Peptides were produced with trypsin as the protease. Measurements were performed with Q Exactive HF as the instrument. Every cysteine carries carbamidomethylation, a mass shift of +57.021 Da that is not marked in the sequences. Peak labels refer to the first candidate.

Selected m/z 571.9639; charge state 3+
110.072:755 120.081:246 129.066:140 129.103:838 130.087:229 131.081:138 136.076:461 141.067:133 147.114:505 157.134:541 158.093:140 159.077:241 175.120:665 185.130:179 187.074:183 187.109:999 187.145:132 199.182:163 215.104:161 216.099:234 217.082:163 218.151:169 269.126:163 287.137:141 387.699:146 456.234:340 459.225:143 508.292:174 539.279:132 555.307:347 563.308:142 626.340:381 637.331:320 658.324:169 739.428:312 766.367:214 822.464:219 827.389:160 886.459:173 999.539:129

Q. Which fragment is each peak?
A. 110.072 -> Imm-H | 131.081 -> a2 | 141.067 -> b2-H2O | 158.093 -> y1-NH3 | 159.077 -> b2 | 175.120 -> y1 | 269.126 -> b3-H2O | 287.137 -> b3 | 456.234 -> y4 | 555.307 -> y5 | 626.340 -> y6 | 739.428 -> y7 | 822.464 -> y8-CH4SO | 886.459 -> y8 | 999.539 -> y9

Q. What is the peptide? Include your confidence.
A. ASQAGQTALM(ox)LAVSHGR (prob. 0.99)

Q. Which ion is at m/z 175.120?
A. The ion y1 accounts for m/z 175.120: the last residue (R), charge 1+.

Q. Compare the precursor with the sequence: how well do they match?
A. Theoretical m/z = 571.9615, thus error = +4.1 ppm.

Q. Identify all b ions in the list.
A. b2 and b3.

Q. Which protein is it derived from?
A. KN motif and ankyrin repeat domain-containing protein 1 (KANK1, Q14678), residues 1230 to 1246 (shared; other genes: 1).